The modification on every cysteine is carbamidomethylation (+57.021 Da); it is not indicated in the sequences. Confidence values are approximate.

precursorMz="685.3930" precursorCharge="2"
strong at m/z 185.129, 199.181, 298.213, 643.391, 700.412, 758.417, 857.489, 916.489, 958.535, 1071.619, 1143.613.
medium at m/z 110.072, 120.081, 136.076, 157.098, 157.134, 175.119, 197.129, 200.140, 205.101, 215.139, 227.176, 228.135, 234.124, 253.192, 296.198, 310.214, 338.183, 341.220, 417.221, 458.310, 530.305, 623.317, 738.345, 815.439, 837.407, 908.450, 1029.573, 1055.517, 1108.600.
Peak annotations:
175.12 y1 +R
417.22 y4 +GQG
530.31 y5 +L
643.39 y6 +L
700.41 y7 +G
815.44 y8 +D
916.49 y9 +T
1029.57 y10 +L
1143.61 y11 +N
227.18 b2 +LL
341.22 b3 +N
199.18 a2
Call: LLNLTDGLLGQGR
Assignment confidence: high
Modifications: none
Elemental formula: C59H104N18O19
Bond coverage: 9 of 12
Observed mass: 1368.771 Da
Residues the ladder does not order: G10-G12

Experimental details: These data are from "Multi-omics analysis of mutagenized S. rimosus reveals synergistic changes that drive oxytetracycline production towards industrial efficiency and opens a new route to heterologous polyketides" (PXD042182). The sample under study is from Streptomyces rimosus subsp. rimosus. Experimental condition: material: cells. Proteins were cut into peptides with trypsin. Data were collected on Q Exactive HF. Charge deconvolution was applied to those fragments whose charge was readable.